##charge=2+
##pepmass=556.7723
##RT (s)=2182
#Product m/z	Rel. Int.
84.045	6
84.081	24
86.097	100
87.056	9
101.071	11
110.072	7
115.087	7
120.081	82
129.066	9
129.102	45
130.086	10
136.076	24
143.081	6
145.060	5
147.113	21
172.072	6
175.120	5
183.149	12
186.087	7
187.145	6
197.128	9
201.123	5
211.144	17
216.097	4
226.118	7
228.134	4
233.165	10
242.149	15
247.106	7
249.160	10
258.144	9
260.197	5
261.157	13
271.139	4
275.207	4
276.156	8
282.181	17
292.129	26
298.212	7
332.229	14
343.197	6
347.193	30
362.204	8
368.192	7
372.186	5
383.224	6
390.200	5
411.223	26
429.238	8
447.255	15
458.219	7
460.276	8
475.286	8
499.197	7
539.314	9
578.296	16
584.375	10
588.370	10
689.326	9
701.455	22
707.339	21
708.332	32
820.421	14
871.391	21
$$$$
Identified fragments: y1 at 147.113; y2 at 261.157; y3 at 390.200; y6 at 708.332; y7 at 871.391; b2 at 129.066; b3 at 242.149; y1-H2O at 129.102; y1-NH3 at 130.086; y3-H2O at 372.186; a2 at 101.071; Imm-E-H2O at 84.045; Imm-K-NH3 at 84.081; Imm-L/I at 86.097; Imm-N at 87.056; Imm-F at 120.081; Imm-Y at 136.076
Ranked matches:
- GALYGNFENK | firm
Modified residues: none
Formula: C50H73N13O16
Theoretical neutral mass: 1111.5298 Da
Mass error: +0.2 ppm
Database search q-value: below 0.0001
Order not shown by the fragments: G1-A2, G5-F7
Probable second peptide in the scan: AANGVIIINTK (2+), giving b2 at 143.081; y3 at 362.204; y4 at 475.286; y5 at 588.370; y6 at 701.455

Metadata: Taxon: Maribacter sp. MAR_2009_72. Recorded for this sample: strain: MAR_2009_72 (DSM 29384); material: cells; medium: HaHa_100V with 0.3 g/L casamino acids; treatment: galactose; dose: 2 g/L; time: harvest at OD600 0.25. Proteolytic enzyme: trypsin. MS2 spectra: HCD, acquired on Q Exactive HF.